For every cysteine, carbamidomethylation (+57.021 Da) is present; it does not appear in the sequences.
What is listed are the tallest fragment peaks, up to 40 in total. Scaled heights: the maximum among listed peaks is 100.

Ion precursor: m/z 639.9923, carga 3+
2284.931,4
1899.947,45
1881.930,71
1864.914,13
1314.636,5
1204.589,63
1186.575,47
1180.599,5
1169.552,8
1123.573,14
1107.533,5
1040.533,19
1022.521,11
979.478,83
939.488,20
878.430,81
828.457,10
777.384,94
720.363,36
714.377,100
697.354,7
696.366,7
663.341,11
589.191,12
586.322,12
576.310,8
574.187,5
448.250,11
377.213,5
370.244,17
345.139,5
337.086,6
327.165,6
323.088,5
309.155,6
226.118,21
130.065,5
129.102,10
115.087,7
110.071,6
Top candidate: KAAVSEQPQTTGGSQATTR, probability 0.99
Modifications: none
Error: -0.1 ppm
Share of listed intensity explained: 77%
Cleavages seen: 12 of 18
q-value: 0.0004
Source protein: Ladinin-1 (Lad1, P57016)
Location: 299-317
Taxon: Mus musculus
Order not shown by the fragments: K1-V4, S5-E6, T17-R19
Peak labels:
377.213  y3 +TTR
448.250  y4 +A
576.310  y5 +Q
663.341  y6 +S
720.363  y7 +G
777.384  y8 +G
878.430  y9 +T
979.478  y10 +T
1107.533  y11 +Q
1204.589  y12 +P
370.244  b4
586.322  b6 +SE
714.377  b7 +Q
939.488  b9 +PQ
1040.533  b10 +T
1186.575  y12-H2O
1314.636  y13-H2O
696.366  b7-H2O
697.354  b7-NH3
1022.521  b10-H2O
1123.573  b11-H2O
1180.599  b12-H2O
226.118  int(QP)
309.155  int(PQT-H2O)
327.165  int(PQT)
345.139  int(SEQ)

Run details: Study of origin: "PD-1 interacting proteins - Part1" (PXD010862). Sample source (organism): Mus musculus. Short-term expanded CD4+ T cells were lysed in n-dodecyl-β-maltoside buffer. Affinity purification was on Strep-Tactin beads with D-biotin elution, then tryptic digestion. Analysis was on an Orbitrap Fusion Lumos using DDA HCD for the spectral library and SWATH-MS for quantification. Recorded for this sample: material: CD4+ effector T cells; extract: Strep-Tactin affinity purification of PD-1 complexes. Digestion: trypsin. Spectra were acquired on Orbitrap Fusion Lumos. Where isotope peaks gave a fragment's charge, it was converted to its singly charged m/z.